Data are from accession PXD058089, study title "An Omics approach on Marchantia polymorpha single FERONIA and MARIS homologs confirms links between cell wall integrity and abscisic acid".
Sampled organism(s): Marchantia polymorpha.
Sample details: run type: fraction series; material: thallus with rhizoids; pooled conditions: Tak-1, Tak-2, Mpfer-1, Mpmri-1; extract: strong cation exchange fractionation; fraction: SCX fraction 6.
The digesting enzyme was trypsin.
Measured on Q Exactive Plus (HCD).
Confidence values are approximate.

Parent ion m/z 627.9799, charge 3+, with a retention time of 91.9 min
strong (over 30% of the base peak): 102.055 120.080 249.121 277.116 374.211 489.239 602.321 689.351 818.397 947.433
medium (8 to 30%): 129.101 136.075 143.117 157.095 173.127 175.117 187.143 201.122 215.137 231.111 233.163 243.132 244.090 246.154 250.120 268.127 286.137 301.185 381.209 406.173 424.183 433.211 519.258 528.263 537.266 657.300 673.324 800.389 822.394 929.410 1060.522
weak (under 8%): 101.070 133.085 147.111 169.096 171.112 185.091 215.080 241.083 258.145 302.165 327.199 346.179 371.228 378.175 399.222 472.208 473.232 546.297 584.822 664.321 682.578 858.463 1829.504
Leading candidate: EFFLPSTLEESIDQAR
Reliability: 0.99
Lower-ranked matches: none
Calculated mass: 1880.9156 Da
Cleavages seen: 12 of 15
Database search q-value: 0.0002
Measured neutral mass: 1880.918 Da
Ions assigned: [(101.070, "immonium Q"), (102.055, "a1"), (120.080, "immonium F"), (157.095, "internal PS-CO"), (173.127, "internal SI-CO"), (175.117, "y1"), (185.091, "internal PS"), (187.143, "internal TL-CO"), (201.122, "internal SI"), (215.137, "internal TL"), (243.132, "internal LE"), (244.090, "internal DQ"), (246.154, "y2"), (249.121, "a2"), (268.127, "internal PST-H2O"), (277.116, "b2"), (286.137, "internal PST"), (374.211, "y3"), (399.222, "internal LPST"), (406.173, "b3-H2O"), (424.183, "b3"), (472.208, "y4-NH3"), (489.239, "y4"), (519.258, "b4-H2O"), (528.263, "internal PSTLE"), (537.266, "b4"), (602.321, "y5"), (657.300, "internal PSTLEE"), (664.321, "y12-H2O(2+)"), (673.324, "y12(2+)"), (689.351, "y6"), (800.389, "y7-H2O"), (818.397, "y7"), (822.394, "b7"), (947.433, "y8"), (1060.522, "y9")]